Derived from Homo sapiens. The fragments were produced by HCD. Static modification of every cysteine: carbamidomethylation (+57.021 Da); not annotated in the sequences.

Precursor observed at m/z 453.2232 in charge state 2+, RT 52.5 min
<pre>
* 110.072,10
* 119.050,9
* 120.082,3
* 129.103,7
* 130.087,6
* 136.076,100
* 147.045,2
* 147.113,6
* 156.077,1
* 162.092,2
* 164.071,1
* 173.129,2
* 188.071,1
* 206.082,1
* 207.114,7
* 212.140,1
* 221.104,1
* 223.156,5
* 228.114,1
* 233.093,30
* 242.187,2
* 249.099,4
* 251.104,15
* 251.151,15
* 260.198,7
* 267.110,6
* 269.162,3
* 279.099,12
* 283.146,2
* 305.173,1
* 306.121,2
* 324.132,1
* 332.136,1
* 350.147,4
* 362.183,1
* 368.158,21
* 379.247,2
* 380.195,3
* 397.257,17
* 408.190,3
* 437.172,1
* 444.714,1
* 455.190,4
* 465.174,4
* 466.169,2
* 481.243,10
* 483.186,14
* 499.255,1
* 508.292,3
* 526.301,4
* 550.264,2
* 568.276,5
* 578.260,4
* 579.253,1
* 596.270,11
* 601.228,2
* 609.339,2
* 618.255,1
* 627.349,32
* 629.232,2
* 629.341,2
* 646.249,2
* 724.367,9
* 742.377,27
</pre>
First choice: YDTEHLK
Chance of being right: 99%
Mods: none | Formula: C40H60N10O14 | Monoisotopic mass: 904.4290 Da | Precursor error: +3.1 ppm | Intensity explained: 75% | Organism: Homo sapiens | Precursor neutral mass: 904.432 Da
Peaks accounted for: imm(H) (110.072) | y1-H2O (129.103) | y1-NH3 (130.087) | imm(Y) (136.076) | y1 (147.113) | internal HL-CO (223.156) | y2-H2O (242.187) | internal EH-H2O (249.099) | a2 (251.104) | internal HL (251.151) | y2 (260.198) | internal EH (267.110) | b2 (279.099) | y5-H2O^2 (305.173) | internal TEH-H2O (350.147) | internal EHL-H2O (362.183) | internal TEH (368.158) | y3-H2O (379.247) | internal EHL (380.195) | y3 (397.257) | p-NH3^2 (444.714) | internal TEHL (481.243) | internal DTEH (483.186) | y4-H2O (508.292) | y4 (526.301) | y5-H2O (609.339) | a5 (618.255) | y5 (627.349) | b5 (646.249) | y6-H2O (724.367) | y6 (742.377)